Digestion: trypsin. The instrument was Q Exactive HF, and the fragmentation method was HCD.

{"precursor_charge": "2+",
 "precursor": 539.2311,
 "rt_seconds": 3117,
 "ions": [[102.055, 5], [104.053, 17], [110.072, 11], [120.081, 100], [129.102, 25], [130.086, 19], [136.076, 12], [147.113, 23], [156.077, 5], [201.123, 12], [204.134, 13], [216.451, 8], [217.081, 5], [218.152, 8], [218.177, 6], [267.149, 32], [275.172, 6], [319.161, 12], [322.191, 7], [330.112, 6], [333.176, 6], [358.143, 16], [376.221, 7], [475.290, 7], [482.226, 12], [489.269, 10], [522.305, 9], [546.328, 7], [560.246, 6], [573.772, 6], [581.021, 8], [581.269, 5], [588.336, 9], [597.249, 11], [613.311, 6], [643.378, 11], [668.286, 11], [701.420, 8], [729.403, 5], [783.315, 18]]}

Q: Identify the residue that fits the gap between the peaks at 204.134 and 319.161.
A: The two peaks differ by 115.027; this matches aspartate (D), residue mass 115.027.

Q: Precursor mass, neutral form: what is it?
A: 1076.448 Da; that is (m/z − 1.00728) times 2.

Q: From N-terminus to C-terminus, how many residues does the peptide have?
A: It contains 9 residues.

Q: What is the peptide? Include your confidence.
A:
1. FFDAN(deam)YDGK - confident

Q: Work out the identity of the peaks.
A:
120.081 imm F
129.102 y1-H2O+
130.086 y1-NH3+
136.076 imm Y
147.113 y1+
204.134 y2+
267.149 a2+
319.161 y3+
482.226 y4+
597.249 y5+
668.286 y6+
783.315 y7+

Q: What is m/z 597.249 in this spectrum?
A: For m/z 597.249, the assignment is y5+: the last 5 residues (NYDGK), charge 1+.

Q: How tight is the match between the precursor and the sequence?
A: Error +2.4 ppm vs. calculated m/z 539.2298.

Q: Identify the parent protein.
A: Microtubule-associated protein RP/EB family member 1 (Mapre1, Q61166), residues 114 to 122 (not unique: other genes encoding it, 1).